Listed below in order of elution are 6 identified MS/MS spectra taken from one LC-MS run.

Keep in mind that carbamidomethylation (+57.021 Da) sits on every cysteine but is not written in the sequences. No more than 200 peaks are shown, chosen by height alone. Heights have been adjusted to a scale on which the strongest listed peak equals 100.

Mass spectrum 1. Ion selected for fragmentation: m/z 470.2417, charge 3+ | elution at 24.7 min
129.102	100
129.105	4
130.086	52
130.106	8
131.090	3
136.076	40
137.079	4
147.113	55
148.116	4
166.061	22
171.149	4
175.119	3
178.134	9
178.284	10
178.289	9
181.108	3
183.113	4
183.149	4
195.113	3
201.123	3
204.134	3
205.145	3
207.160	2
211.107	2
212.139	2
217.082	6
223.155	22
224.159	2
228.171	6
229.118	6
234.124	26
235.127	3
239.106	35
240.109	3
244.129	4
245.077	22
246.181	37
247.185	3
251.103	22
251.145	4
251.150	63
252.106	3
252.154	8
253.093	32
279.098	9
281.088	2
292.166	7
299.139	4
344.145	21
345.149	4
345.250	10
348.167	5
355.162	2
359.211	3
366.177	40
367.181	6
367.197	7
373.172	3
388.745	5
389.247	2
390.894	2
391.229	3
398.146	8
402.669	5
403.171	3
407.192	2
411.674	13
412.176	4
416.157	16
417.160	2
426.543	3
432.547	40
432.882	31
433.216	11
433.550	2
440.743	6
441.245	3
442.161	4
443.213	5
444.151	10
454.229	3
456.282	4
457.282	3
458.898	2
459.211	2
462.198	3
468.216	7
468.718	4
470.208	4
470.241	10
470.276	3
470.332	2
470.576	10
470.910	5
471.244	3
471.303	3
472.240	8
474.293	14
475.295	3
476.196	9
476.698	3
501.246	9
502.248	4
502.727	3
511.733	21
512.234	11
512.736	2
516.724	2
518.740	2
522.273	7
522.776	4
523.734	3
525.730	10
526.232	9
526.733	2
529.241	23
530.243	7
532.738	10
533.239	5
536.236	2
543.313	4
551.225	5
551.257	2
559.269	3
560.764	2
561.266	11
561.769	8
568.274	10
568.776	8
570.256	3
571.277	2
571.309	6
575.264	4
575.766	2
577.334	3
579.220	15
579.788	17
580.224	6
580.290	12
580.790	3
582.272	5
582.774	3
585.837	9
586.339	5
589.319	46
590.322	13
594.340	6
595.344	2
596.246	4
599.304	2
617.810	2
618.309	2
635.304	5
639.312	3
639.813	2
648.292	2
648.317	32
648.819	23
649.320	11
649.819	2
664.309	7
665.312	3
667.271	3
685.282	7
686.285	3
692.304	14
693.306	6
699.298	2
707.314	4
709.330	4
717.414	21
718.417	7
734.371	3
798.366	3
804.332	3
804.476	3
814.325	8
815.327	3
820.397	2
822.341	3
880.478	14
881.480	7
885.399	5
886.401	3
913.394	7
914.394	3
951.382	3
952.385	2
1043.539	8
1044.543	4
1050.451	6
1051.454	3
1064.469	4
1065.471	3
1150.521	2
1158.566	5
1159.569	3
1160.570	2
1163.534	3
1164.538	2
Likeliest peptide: LHDYYKDEVVK [firm]
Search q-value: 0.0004 | Protein: Large ribosomal subunit protein uL5 (rplE, P62401) | Protein's organism: Escherichia coli
Peak identities:
y1: 147.113
y2: 246.181
y3: 345.250
y4: 474.293
y5: 589.319
y6: 717.414
y6^2: 359.211
y7: 880.478
y7^2: 440.743
y8: 1043.539
y8^2: 522.273
y9: 1158.566
y9^2: 579.788
y10^2: 648.317
y10^3: 432.547
b2: 251.150
b3: 366.177
b4: 529.241
b5: 692.304
b6: 820.397
b7^2: 468.216
b8: 1064.469
b8^2: 532.738
b9: 1163.534
b9^2: 582.272
y1-H2O: 129.102
y1-NH3: 130.086
y2-H2O: 228.171
y4-H2O: 456.282
y5-H2O: 571.309
y9-NH3^2: 571.277
y10-H2O^2: 639.312
b3-H2O: 348.167
b7-H2O^2: 459.211
b8-H2O^2: 523.734
a2: 223.155
a4: 501.246
a5: 664.309
parent^3: 470.241
int(EV-CO): 201.123
int(EV-H2O): 211.107
int(DE-CO): 217.082
int(EV): 229.118
int(KD): 244.129
int(DE): 245.077
int(DY-CO): 251.103
int(HD): 253.093
int(DY): 279.098
int(YK): 292.166
int(DEV): 344.145
int(KDE-H2O): 355.162
int(KDE): 373.172
int(YKD): 407.192
int(HDY): 416.157
int(DYY): 442.161
int(DEVV): 443.213
int(KDEV): 472.240
int(YKDE): 536.236
int(DYYK): 570.256
int(HDYY): 579.220
imm Y: 136.076
y1-H2O 13C: 130.106
y1-NH3 13C: 131.090
imm Y 13C: 137.079
y1 13C: 148.116
a2 13C: 224.159
y2 13C: 247.185
int(DY-CO) 13C: 252.106
b2 13C: 252.154
int(DEV) 13C: 345.149
b3 13C: 367.181
int(HDY) 13C: 417.160
y10^3 13C: 432.882
y10^3 13C2: 433.216
y10^3 13C3: 433.550
y7^2 13C: 441.245
b7^2 13C: 468.718
parent^3 13C: 470.576
parent^3 13C2: 470.910
parent^3 13C3: 471.244
y4 13C: 475.295
a4 13C: 502.248
y8^2 13C: 522.776
b4 13C: 530.243
b8^2 13C: 533.239
int(HDYY) 13C: 580.224
y9^2 13C: 580.290
y9^2 13C2: 580.790
b9^2 13C: 582.774
y5 13C: 590.322
y10-H2O^2 13C: 639.813
y10^2 13C: 648.819
y10^2 13C2: 649.320
y10^2 13C3: 649.819
a5 13C: 665.312
b5 13C: 693.306
y6 13C: 718.417
y7 13C: 881.480
y8 13C: 1044.543
b8 13C: 1065.471
y9 13C: 1159.569
y9 13C2: 1160.570
b9 13C: 1164.538

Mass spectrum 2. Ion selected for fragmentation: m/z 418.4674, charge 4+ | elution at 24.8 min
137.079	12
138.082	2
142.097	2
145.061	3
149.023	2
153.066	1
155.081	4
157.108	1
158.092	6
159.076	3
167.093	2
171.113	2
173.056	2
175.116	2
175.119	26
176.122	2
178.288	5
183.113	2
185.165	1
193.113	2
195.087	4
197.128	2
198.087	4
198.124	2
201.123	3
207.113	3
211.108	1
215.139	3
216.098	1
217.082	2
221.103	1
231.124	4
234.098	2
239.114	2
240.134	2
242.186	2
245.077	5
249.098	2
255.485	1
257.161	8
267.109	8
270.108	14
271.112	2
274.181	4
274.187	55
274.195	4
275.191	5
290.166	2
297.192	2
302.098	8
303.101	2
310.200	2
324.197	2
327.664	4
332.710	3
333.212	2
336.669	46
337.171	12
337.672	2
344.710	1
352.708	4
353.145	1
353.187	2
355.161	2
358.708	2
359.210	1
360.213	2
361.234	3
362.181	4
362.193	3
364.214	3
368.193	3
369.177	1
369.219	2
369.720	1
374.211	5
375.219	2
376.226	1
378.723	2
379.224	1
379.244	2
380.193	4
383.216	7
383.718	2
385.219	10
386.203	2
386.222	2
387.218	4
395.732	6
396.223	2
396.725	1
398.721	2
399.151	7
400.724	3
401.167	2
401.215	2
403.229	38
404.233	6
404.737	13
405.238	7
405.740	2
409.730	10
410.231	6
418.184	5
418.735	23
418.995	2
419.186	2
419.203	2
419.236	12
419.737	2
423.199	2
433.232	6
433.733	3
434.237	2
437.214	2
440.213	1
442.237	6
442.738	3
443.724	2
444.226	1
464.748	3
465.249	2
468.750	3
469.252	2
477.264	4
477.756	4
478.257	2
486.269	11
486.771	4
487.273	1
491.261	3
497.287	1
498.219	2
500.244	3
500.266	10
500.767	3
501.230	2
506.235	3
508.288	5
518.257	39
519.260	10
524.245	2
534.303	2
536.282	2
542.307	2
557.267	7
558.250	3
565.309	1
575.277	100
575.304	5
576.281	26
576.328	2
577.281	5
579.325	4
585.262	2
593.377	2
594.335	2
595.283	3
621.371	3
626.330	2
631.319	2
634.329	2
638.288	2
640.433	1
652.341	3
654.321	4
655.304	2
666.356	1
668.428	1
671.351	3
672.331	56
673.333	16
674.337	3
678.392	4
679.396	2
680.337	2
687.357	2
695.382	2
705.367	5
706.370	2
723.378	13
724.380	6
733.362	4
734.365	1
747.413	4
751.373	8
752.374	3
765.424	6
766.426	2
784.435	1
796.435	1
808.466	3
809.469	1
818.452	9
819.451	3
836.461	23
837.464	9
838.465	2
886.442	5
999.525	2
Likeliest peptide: IKHEIGSAYPGDEVR [firm]
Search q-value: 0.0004 | Protein: Cell shape-determining protein MreB (mreB, P0A9X4) | Protein's organism: Escherichia coli
Peak identities:
y1: 175.119
y2: 274.187
y3: 403.229
y4: 518.257
y5: 575.277
y6: 672.331
y6^2: 336.669
b2: 242.186
b3: 379.244
b4: 508.288
b5: 621.371
b6: 678.392
b7: 765.424
b7^2: 383.216
b8: 836.461
b9: 999.525
b9^2: 500.266
y1-H2O: 157.108
y1-NH3: 158.092
y2-NH3: 257.161
y3-H2O: 385.219
y3-NH3: 386.203
y3-H2O^2: 193.113
y4-H2O: 500.244
y4-NH3: 501.230
y5-H2O: 557.267
y5-NH3: 558.250
y6-H2O: 654.321
y6-NH3: 655.304
y6-H2O^2: 327.664
b3-H2O: 361.234
b4-NH3: 491.261
b7-H2O: 747.413
b7-H2O^2: 374.211
b8-H2O: 818.452
b8-H2O^2: 409.730
a5: 593.377
a8: 808.466
int(GS): 145.061
int(PG): 155.081
int(SA): 159.076
int(IG): 171.113
int(GD): 173.056
int(GSA-H2O): 198.087
int(GSA): 216.098
int(DE-CO): 217.082
int(HE-CO): 239.114
int(DE): 245.077
int(HE-H2O): 249.098
int(HE): 267.109
int(PGD): 270.108
int(GDE): 302.098
int(HEI-H2O): 362.181
int(HEI): 380.193
int(PGDE): 399.151
int(GDEV): 401.167
int(HEIG): 437.214
int(PGDEV): 498.219
y1 13C: 176.122
int(PGD) 13C: 271.112
y2 13C: 275.191
int(GDE) 13C: 303.101
y6^2 13C: 337.171
y6^2 13C2: 337.672
b7^2 13C: 383.718
y3-H2O 13C: 386.222
y3 13C: 404.233
b8-H2O^2 13C: 410.231
b9^2 13C: 500.767
y4 13C: 519.260
y5 13C: 576.281
y5 13C2: 577.281
y6 13C: 673.333
y6 13C2: 674.337
b6 13C: 679.396
b7 13C: 766.426
a8 13C: 809.469
b8-H2O 13C: 819.451
b8 13C: 837.464
b8 13C2: 838.465

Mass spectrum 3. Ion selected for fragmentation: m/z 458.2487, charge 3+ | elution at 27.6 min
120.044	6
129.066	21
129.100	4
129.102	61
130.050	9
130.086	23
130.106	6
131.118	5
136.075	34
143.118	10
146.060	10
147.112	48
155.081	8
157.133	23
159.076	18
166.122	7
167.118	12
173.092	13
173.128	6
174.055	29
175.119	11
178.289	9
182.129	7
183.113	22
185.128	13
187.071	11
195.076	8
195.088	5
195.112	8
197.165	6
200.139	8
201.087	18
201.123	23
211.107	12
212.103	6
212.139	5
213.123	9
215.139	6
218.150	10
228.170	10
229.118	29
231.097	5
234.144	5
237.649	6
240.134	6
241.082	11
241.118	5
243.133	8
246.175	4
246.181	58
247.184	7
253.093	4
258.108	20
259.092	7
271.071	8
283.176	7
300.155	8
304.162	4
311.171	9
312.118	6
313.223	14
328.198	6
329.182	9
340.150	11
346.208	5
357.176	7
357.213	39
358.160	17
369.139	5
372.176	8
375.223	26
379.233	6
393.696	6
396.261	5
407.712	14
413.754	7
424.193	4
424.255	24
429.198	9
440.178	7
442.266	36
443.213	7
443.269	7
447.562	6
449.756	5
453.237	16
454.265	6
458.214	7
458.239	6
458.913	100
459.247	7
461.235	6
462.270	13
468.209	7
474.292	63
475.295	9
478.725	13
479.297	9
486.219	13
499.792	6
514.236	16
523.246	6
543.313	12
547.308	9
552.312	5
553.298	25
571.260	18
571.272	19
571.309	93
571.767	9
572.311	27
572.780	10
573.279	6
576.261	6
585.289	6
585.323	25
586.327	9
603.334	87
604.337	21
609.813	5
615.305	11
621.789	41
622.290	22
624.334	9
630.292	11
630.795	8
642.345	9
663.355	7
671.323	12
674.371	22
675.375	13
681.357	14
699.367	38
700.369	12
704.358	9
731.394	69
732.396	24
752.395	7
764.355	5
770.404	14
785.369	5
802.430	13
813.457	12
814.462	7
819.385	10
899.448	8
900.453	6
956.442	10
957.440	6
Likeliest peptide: KALEEAGAEVEVK [firm]
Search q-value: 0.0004 | Protein: Large ribosomal subunit protein bL12 (rplL, P0A7K4) | Protein's organism: Escherichia coli
Peak identities:
y1: 147.112
y2: 246.181
y3: 375.223
y4: 474.292
y4^2: 237.649
y5: 603.334
y6: 674.371
y7: 731.394
y8: 802.430
b2: 200.139
b3: 313.223
b4: 442.266
b5: 571.309
b6: 642.345
b7: 699.367
b8: 770.404
b9: 899.448
y1-H2O: 129.102
y1-NH3: 130.086
y2-H2O: 228.170
y3-H2O: 357.213
y5-H2O: 585.323
b2-H2O: 182.129
b2-NH3: 183.113
b4-H2O: 424.255
b4-NH3^2: 213.123
b5-H2O: 553.298
b6-H2O: 624.334
b7-H2O: 681.357
b8-H2O: 752.395
a5: 543.313
int(AG): 129.066
int(AL-CO): 157.133
int(EA-CO): 173.092
int(AL): 185.128
int(EA): 201.087
int(EV-CO): 201.123
int(EV-H2O): 211.107
int(LE-CO): 215.139
int(EV): 229.118
int(EE-CO): 231.097
int(EE-H2O): 241.082
int(LE): 243.133
int(EAG): 258.108
int(EE): 259.092
int(AEV): 300.155
int(EVE-H2O): 340.150
int(GAEV): 357.176
int(EVE): 358.160
int(LEE): 372.176
int(AEVE): 429.198
int(ALEE): 443.213
y1-H2O 13C: 130.106
y2 13C: 247.184
b4 13C: 443.269
y4 13C: 475.295
b5 13C: 572.311
y5-H2O 13C: 586.327
y5 13C: 604.337
y6 13C: 675.375
b7 13C: 700.369
y7 13C: 732.396
b9 13C: 900.453

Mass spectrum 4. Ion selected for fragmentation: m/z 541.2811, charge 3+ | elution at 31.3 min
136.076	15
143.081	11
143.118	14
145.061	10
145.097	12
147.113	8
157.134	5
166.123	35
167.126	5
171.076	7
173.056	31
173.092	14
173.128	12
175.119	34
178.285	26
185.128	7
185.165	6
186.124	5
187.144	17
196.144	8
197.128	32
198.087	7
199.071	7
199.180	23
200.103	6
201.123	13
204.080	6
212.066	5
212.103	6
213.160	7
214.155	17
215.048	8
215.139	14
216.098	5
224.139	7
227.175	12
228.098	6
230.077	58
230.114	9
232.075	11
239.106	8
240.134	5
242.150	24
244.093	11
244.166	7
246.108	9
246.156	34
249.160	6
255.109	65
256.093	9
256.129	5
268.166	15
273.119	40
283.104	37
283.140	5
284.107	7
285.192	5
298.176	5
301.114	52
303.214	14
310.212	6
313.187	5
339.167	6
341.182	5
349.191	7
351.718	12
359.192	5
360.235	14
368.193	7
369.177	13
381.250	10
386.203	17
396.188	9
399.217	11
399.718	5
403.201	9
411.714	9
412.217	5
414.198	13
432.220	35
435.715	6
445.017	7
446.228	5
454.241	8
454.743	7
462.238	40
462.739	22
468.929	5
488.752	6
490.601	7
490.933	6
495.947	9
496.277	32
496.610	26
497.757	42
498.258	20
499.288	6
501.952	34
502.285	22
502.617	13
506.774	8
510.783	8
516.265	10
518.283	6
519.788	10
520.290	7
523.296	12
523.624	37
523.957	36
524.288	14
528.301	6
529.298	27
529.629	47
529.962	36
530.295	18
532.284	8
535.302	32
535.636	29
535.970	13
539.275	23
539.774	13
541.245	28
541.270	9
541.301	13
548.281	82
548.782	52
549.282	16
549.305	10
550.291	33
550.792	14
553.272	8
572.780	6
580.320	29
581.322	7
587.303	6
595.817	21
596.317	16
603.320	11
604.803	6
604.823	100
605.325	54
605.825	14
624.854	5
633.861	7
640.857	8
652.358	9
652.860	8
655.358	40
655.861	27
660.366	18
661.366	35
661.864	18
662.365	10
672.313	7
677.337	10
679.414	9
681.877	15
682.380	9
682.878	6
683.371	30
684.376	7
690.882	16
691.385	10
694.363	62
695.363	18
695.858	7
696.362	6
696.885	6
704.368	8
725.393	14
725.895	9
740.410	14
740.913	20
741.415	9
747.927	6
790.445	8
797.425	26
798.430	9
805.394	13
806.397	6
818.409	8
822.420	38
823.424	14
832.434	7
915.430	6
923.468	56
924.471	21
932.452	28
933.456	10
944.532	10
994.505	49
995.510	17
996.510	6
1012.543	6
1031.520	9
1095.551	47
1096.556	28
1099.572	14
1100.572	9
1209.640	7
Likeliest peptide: GDGAILTATQNGYGKR [firm]
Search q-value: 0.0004 | Protein: DNA gyrase subunit A (gyrA, P0AES4) | Protein's organism: Escherichia coli
Peak identities:
y1: 175.119
y2: 303.214
y3: 360.235
y4: 523.296
y5: 580.320
y6: 694.363
y7: 822.420
y7^2: 411.714
y8: 923.468
y8^2: 462.238
y9: 994.505
y9^2: 497.757
y10: 1095.551
y10^2: 548.281
y11^2: 604.823
y12^2: 661.366
y13^2: 696.885
y14^2: 725.393
b2: 173.056
b3: 230.077
b4: 301.114
b5: 414.198
y6-NH3: 677.337
y7-NH3: 805.394
y7-NH3^2: 403.201
y9-H2O^2: 488.752
y10-H2O^2: 539.275
y11-H2O^2: 595.817
y12-H2O^2: 652.358
b3-H2O: 212.066
b4-H2O: 283.104
b5-H2O: 396.188
a2: 145.061
a4: 273.119
a5: 386.203
int(TA-CO): 145.097
int(AI-CO): 157.134
int(TA): 173.092
int(AI): 185.128
int(GK): 186.124
int(LT-CO): 187.144
int(LT-H2O): 197.128
int(IL-CO): 199.180
int(TQ-H2O): 212.103
int(LT): 215.139
int(IL): 227.175
int(TQ): 230.114
int(GAI): 242.150
int(DGA): 244.093
imm Y: 136.076
b4-H2O 13C: 284.107
y7^2 13C: 412.217
y8^2 13C: 462.739
y9^2 13C: 498.258
y10-H2O^2 13C: 539.774
y10^2 13C: 548.782
y10^2 13C2: 549.282
y5 13C: 581.322
y11-H2O^2 13C: 596.317
y11^2 13C: 605.325
y11^2 13C2: 605.825
y12-H2O^2 13C: 652.860
y12^2 13C: 661.864
y12^2 13C2: 662.365
y6 13C: 695.363
y6 13C2: 696.362
y14^2 13C: 725.895
y7-NH3 13C: 806.397
y7 13C: 823.424
y8 13C: 924.471
y9 13C: 995.510
y9 13C2: 996.510
y10 13C: 1096.556

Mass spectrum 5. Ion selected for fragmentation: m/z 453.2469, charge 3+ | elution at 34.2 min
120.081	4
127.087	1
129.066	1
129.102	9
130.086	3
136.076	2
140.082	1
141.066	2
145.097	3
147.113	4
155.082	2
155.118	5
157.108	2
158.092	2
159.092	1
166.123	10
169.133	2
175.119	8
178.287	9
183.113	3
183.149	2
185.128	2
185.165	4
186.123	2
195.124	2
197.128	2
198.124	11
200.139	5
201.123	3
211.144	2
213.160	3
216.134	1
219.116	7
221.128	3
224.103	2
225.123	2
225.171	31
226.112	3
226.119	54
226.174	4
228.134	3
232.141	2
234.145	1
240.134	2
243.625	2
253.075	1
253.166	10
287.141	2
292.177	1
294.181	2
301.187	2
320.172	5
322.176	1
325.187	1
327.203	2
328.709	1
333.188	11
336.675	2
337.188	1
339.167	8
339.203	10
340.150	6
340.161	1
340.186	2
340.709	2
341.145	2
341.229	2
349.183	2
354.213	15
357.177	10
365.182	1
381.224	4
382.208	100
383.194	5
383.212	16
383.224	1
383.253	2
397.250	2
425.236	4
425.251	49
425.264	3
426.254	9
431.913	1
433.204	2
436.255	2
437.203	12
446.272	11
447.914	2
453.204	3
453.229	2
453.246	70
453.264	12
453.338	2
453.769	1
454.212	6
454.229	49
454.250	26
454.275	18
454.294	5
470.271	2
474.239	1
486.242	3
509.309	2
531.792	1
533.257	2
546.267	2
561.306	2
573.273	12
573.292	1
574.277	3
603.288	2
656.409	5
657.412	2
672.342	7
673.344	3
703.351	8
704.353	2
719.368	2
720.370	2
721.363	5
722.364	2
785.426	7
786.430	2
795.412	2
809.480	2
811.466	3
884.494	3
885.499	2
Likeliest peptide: M[Oxidation]VNLVIVSHSSR [good]
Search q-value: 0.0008 | Protein: PEP-dependent dihydroxyacetone kinase, phosphoryl donor subunit DhaM (dhaM, P37349) | Protein's organism: Escherichia coli
Peak identities:
y1: 175.119
y3: 349.183
y4: 486.242
y4^2: 243.625
y5: 573.273
y5^2: 287.141
y6: 672.342
y6^2: 336.675
y7: 785.426
y8: 884.494
b4: 474.239
y1-H2O: 157.108
y1-NH3: 158.092
b2-CH4SO: 183.113
b5-CH4SO: 509.309
a2: 219.116
parent-CH4SO^3: 431.913
parent^3: 453.246
y5 13C: 574.277
y6 13C: 673.344
y7 13C: 786.430
y8 13C: 885.499

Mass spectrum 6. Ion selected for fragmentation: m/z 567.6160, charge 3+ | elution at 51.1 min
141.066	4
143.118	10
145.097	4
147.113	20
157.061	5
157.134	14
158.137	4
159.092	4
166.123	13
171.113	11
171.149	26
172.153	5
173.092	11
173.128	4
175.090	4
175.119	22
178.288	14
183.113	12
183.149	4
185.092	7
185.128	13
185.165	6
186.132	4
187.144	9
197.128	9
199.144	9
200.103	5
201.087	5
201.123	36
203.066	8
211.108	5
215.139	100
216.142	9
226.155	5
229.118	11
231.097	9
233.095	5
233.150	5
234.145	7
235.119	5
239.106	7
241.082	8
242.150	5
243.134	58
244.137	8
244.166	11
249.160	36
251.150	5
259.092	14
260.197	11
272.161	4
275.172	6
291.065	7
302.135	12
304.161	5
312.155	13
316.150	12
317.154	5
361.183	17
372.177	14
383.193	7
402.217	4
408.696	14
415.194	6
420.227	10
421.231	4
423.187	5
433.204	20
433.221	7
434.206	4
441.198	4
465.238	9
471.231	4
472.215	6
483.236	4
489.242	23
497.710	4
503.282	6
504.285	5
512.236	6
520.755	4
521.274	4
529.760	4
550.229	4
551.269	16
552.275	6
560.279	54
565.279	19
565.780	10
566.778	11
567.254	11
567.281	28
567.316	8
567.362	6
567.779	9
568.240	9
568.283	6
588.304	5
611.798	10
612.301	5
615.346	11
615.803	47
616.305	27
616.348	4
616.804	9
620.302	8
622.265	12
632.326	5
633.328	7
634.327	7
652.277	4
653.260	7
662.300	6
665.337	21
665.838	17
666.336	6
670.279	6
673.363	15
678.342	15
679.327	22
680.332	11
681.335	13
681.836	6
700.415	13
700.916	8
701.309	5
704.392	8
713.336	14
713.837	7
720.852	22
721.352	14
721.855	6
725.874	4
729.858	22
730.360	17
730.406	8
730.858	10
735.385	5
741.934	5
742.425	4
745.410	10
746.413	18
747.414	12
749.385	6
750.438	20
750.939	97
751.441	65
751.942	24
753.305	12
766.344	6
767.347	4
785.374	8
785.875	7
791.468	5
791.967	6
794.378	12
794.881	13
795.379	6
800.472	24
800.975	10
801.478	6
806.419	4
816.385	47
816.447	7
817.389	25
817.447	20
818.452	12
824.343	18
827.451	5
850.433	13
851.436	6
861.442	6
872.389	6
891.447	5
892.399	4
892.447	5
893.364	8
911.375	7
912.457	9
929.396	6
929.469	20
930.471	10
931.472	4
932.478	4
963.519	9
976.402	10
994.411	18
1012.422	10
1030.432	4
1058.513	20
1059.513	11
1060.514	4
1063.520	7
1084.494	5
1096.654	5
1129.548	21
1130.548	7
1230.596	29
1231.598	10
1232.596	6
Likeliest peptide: LEEVTAELHQMCLK [firm]
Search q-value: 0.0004 | Protein: Putative acid--amine ligase YgiC (ygiC, P0ADT7) | Protein's organism: Escherichia coli
Peak identities:
y1: 147.113
y2: 260.197
y3: 420.227
y4: 551.269
y5: 679.327
y6: 816.385
y6^2: 408.696
y7: 929.469
y7^2: 465.238
y8: 1058.513
y8^2: 529.760
y9: 1129.548
y9^2: 565.279
y10: 1230.596
y10^2: 615.803
y11^2: 665.337
y12^2: 729.858
y13^2: 794.378
b2: 243.134
b3: 372.177
y3-H2O: 402.217
y5-NH3: 662.300
y8-H2O^2: 520.755
y12-H2O^2: 720.852
y13-H2O^2: 785.374
a2: 215.139
int(VTA): 272.161
int(TAE): 302.135
a2 13C: 216.142
b2 13C: 244.137
y3 13C: 421.231
y4 13C: 552.275
y9^2 13C: 565.780
y10^2 13C: 616.305
y10^2 13C2: 616.804
y11^2 13C: 665.838
y11^2 13C2: 666.336
y5 13C: 680.332
y12-H2O^2 13C: 721.352
y12-H2O^2 13C2: 721.855
y12^2 13C: 730.360
y12^2 13C2: 730.858
y13-H2O^2 13C: 785.875
y13^2 13C: 794.881
y13^2 13C2: 795.379
y6 13C: 817.389
y7 13C: 930.471
y7 13C2: 931.472
y7 13C3: 932.478
y8 13C: 1059.513
y8 13C2: 1060.514
y9 13C: 1130.548
y10 13C: 1231.598
y10 13C2: 1232.596

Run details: The biological source of the sample is Escherichia coli. The study develops and validates false-discovery-rate estimation for protein-protein interactions identified by crosslinking mass spectrometry in E. coli. In this dataset, complexes affinity-purified from E. coli K12 strains with endogenously SPA-tagged RpoB, NusG or YacL were crosslinked with the photoactivatable crosslinker sulfo-SDA. Crosslinked peptides were separated by size exclusion and acquired per fraction in duplicate injections to map the binding site of YacL on RNA polymerase. Sample conditions: run type: fraction series; strain: K12; material: affinity pull-down eluate from cell lysate; genotype: SPA-tagged nusG; treatment: anti-FLAG pull-down, bait NusG; extract: sulfo-SDA crosslinked tryptic peptides, peptide size exclusion fraction; fraction: SEC fraction 10. Protein cleavage by trypsin. Measured on Orbitrap Fusion Lumos.